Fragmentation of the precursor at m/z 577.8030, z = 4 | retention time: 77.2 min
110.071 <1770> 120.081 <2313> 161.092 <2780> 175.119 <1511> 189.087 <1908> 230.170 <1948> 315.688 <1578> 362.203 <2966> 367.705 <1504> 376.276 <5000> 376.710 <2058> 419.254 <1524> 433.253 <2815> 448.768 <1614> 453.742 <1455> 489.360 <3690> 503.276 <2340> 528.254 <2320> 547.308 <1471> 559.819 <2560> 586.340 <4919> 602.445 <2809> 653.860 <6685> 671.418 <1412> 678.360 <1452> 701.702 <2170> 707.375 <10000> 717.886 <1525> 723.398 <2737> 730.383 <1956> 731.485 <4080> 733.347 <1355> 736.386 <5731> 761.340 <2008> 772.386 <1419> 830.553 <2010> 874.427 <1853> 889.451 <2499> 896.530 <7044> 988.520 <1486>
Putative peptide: TSSAREELQSTLVFEEIGRR (0.99)
Calculated monoisotopic mass: 2307.1819 Da
Mass error: +0.4 ppm
Cleavages seen: 11 of 19
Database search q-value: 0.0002
From protein: Hydroxysteroid 17-beta dehydrogenase 4 (HSD17B4, A0ABI7YI61)
Position in protein: 644-663
Protein's organism: Felis catus
Residues the ladder does not order: A4-E7, S10-T11, F14-E15, E16-R19
Annotation:
imm(F): 120.081
a2+: 161.092
y1+: 175.119
b2+: 189.087
y5++: 315.688
y7++: 453.742
y8++: 503.276
y9++: 559.819
y11++: 653.860
y17+++: 678.360
y18+++: 707.375
y12++: 717.886
a7+: 733.347
y19+++: 736.386
b7+: 761.340
b8+: 874.427
y7-NH3+: 889.451
y8-NH3+: 988.520

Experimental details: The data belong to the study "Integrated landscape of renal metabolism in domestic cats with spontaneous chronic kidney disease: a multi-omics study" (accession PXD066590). Material from Felis catus was analysed. Sample details: material: kidney medulla. Digested with trypsin. Tandem mass spectra were obtained on Orbitrap Fusion Lumos.